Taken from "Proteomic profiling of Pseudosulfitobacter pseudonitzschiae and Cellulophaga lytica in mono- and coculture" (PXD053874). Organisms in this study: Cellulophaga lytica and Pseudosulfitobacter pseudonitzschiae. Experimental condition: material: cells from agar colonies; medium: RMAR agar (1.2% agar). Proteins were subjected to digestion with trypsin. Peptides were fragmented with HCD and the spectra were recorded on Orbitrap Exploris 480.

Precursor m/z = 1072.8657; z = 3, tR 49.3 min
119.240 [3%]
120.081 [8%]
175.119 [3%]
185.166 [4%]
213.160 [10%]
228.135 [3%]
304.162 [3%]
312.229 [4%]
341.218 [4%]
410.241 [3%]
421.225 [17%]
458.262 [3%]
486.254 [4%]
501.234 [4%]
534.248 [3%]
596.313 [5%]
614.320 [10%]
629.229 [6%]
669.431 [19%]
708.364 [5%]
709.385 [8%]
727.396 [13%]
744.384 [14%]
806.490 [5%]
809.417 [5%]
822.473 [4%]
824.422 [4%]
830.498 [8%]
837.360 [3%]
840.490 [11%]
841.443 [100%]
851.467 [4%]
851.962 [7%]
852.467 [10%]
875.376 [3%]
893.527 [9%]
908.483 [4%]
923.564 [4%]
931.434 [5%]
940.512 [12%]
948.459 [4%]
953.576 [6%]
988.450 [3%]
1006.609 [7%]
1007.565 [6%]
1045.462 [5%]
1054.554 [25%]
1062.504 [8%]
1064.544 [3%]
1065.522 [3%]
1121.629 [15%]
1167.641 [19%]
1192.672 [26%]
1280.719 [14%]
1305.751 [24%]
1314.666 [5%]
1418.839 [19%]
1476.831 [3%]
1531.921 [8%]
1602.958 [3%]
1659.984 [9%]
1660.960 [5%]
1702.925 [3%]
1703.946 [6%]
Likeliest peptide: AIMNSNLGFNPMNNGDFVIINVPPLTEER
Certainty: fairly high, 90%
Modifications: none | Calculated mass: 3215.5744 Da | Matched intensity: 42% | Stretches of unproven order: A1-F9, P11-V18, P23-L25, T26-E27
Marked peaks: 175.119 [y1] | 304.162 [y2] | 534.248 [y4] | 841.443 [y7] | 421.225 [y7^2] | 940.512 [y8] | 1054.554 [y9] | 1167.641 [y10] | 1280.719 [y11] | 948.459 [b9] | 1062.504 [b10] | 824.422 [y7-NH3] | 931.434 [b9-NH3] | 185.166 [VI-CO internal] | 213.160 [VI internal] | 228.135 [NL internal] | 341.218 [IIN internal] | 120.081 [imm(F)]